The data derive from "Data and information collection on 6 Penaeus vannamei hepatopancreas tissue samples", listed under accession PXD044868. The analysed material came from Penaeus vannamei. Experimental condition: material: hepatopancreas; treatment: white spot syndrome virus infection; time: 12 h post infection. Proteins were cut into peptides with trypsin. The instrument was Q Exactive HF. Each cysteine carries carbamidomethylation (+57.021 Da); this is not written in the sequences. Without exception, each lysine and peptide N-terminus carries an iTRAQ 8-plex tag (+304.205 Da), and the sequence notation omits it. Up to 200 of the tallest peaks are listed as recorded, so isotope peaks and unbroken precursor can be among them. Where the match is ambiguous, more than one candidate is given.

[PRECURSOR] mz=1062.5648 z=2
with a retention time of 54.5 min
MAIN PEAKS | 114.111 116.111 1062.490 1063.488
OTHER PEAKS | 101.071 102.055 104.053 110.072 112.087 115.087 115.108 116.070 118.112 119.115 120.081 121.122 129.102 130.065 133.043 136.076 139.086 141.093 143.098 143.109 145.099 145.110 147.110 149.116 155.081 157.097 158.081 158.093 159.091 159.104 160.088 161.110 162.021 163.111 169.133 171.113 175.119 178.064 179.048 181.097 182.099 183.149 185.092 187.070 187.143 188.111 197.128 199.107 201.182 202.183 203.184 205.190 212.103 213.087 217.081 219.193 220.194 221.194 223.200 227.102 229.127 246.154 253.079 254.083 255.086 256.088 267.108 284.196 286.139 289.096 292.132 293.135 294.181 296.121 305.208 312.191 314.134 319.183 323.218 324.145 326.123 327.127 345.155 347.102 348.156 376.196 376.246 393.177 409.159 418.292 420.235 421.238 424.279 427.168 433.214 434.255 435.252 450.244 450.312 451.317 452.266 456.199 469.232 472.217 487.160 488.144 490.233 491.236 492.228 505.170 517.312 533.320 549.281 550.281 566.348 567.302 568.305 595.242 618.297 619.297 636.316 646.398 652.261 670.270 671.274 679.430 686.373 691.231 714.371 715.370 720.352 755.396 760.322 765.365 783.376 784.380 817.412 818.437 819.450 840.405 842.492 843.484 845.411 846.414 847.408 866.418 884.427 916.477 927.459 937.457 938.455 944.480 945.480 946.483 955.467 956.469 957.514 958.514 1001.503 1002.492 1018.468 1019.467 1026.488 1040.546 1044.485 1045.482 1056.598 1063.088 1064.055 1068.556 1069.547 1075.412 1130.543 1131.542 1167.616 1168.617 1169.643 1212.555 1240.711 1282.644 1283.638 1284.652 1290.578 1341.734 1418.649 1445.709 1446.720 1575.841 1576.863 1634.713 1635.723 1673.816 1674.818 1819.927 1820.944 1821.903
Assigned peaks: imm E at 102.055, tag reporter at 114.111, tag reporter at 115.108, tag reporter at 116.111, tag reporter at 118.112, tag reporter at 119.115, tag reporter at 121.122, imm Y at 136.076, internal AIV at 284.196, b1 at 434.255, y1 at 451.317, b2 at 549.281, b2+i at 550.281, y2 at 566.348, b3-H2O at 618.297, b3 at 636.316, y3 at 679.430, b4-H2O at 765.365, b4 at 783.376, b4+i at 784.380, y4 at 842.492, b5-H2O at 866.418, b5 at 884.427, b6-H2O at 937.457, b6-H2O+i at 938.455, b6 at 955.467, b6+i at 956.469, y5 at 957.514, y5+i at 958.514, y6 at 1056.598, b7 at 1068.556, b8 at 1167.616, b8+i at 1168.617, y8 at 1240.711, b9 at 1282.644, b9+i at 1283.638, b9+2i at 1284.652, b10 at 1445.709, b10+i at 1446.720, y11 at 1575.841, b12 at 1673.816, b12+i at 1674.818
Possible sequences:
* EDSFTAIVDYIDK	0.99
PTMs: only the fixed ones
Formula: C82[13C]14H150N20[15N]2O31
Calculated mass: 2123.1248 Da
Mass error: -4.6 ppm
Intensity explained: 27%
Bonds covered: 12 of 12
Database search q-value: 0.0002
Taxon: Penaeus vannamei